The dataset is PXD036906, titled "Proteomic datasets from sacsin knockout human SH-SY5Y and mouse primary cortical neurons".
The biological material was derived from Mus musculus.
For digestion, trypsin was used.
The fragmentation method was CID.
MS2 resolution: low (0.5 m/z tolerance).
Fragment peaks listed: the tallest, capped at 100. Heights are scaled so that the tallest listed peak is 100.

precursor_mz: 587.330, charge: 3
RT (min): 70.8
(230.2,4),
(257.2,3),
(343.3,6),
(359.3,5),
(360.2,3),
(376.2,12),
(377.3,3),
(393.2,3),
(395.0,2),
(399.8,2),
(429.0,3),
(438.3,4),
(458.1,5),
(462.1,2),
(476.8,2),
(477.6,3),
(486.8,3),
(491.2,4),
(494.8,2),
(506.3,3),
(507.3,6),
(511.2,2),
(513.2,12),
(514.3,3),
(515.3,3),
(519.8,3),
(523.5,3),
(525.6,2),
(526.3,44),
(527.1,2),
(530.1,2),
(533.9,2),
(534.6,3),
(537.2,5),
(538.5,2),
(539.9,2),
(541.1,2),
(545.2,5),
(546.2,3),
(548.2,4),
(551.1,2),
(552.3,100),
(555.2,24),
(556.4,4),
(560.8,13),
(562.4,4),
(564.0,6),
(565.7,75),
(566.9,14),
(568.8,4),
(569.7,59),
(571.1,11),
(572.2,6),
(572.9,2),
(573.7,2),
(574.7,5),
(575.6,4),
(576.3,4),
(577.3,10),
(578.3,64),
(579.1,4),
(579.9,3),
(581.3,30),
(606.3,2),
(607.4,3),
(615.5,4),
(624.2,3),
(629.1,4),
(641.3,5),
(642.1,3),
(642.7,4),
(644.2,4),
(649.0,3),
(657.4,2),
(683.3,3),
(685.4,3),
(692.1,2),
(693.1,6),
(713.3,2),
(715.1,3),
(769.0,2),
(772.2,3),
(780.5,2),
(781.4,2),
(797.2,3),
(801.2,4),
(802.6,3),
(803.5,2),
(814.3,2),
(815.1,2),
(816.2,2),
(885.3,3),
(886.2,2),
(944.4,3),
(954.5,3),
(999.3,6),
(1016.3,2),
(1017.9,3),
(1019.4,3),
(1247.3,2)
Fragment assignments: 376.2 (y(1)); 377.3 (y(1) 13C); 438.3 (y(5)²⁺); 458.1 (b(2)); 494.8 (y(6)²⁺); 513.2 (y(2)); 514.3 (y(2) 13C); 560.8 (b(8)²⁺); 578.3 (y(8)-H2O²⁺); 581.3 (parent-H2O³⁺); 641.3 (y(3)); 885.3 (b(6))
Sequence: [+229.1629]-LDEQGLSFQHK[+229.1629] (0.99)
Mods: a TMT 6/10/11-plex tag on the N-terminus and a TMT 6/10/11-plex tag on K11; Calculated mass: 1758.9670 Da; Matched intensity: 21%; Bonds covered: 6 of 10; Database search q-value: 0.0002